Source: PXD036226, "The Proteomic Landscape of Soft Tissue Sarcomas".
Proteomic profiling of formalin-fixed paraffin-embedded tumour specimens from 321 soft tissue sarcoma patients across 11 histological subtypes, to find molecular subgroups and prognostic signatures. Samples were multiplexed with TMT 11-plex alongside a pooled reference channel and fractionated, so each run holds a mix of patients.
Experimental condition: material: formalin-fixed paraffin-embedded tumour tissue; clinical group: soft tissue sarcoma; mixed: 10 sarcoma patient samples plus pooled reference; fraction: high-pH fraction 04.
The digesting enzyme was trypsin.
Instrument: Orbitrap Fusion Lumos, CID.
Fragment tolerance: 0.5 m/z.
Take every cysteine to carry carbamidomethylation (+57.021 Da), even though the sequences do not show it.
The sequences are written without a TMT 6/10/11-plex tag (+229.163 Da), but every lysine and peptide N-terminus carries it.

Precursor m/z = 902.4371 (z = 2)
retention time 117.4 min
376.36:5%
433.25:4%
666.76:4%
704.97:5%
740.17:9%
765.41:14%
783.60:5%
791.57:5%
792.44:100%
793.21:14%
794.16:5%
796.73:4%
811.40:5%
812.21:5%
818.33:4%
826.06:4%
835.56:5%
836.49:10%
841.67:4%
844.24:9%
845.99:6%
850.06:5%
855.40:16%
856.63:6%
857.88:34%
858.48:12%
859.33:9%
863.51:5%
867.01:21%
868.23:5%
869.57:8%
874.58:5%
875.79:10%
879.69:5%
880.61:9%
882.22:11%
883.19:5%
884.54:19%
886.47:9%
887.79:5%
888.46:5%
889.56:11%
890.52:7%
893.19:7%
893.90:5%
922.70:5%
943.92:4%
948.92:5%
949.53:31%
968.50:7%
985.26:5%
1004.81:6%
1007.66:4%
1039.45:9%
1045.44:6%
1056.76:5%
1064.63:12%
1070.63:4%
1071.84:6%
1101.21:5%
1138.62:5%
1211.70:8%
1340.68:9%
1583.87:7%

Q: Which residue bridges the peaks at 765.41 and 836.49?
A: For a gap of 71.08, the match is alanine (A), with residue mass 71.04.

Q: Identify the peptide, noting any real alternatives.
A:
- LCYVALDFENEMA | 99%

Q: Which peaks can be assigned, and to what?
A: y6 at 740.17, b4 at 765.41, b5 at 836.49, y7 at 855.40, b6 at 949.53, y8 at 968.50, y9 at 1039.45, b7 at 1064.63, y10 at 1138.62, b8 at 1211.70, b9 at 1340.68, b11 at 1583.87

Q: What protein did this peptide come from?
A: Actin, alpha skeletal muscle (ACTA1, P68133), residues 218 to 230; the same sequence is also encoded elsewhere (other genes: 3).